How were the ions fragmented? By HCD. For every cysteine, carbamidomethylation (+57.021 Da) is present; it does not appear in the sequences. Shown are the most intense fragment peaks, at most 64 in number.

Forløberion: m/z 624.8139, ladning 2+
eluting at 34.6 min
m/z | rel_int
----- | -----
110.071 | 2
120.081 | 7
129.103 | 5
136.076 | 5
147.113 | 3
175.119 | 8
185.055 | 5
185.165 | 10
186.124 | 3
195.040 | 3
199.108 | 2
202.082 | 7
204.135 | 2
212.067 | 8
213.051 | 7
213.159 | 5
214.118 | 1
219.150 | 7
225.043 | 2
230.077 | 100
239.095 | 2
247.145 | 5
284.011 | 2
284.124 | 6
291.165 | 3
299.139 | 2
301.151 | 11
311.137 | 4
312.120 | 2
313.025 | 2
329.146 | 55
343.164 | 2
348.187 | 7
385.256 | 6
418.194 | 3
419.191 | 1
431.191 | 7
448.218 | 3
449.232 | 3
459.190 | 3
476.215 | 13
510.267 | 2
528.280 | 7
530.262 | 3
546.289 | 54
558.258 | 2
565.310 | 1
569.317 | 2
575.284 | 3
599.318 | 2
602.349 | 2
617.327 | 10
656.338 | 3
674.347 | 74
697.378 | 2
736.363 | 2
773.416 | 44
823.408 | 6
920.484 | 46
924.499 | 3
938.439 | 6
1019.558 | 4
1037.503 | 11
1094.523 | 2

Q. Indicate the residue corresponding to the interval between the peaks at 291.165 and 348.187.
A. The difference is 57.022, which corresponds to glycine (G), residue mass 57.021.

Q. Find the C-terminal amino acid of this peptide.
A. Lysine, K.

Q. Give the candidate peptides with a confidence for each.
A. DNVFVGAPTGSGK
P(correct): 99%

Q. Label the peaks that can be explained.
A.
120.081,imm. F
129.103,y1-H2O
147.113,y1
186.124,y2-H2O
199.108,internal PT
202.082,a2
204.135,y2
212.067,b2-H2O
213.051,b2-NH3
214.118,internal NV
219.150,internal VF-CO
230.077,b2
247.145,internal VF
291.165,y3
301.151,a3
311.137,b3-H2O
312.120,b3-NH3
329.146,b3
343.164,internal PTGS
348.187,y4
448.218,a4
449.232,y5
459.190,b4-NH3
476.215,b4
528.280,y6-H2O
546.289,y6
558.258,b5-NH3
575.284,b5
599.318,y7-H2O
617.327,y7
656.338,y8-H2O
674.347,y8
773.416,y9
920.484,y10
1019.558,y11

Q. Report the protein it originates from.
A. U5 small nuclear ribonucleoprotein 200 kDa helicase (SNRNP200, O75643), residues 1344 to 1356.

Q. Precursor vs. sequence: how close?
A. The computed m/z is 624.8146; the error is therefore -1.1 ppm.

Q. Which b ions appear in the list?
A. b2, b3, b4 and b5.

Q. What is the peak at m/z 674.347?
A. At m/z 674.347: y8, corresponding to the last 8 residues (GAPTGSGK), charge 1+.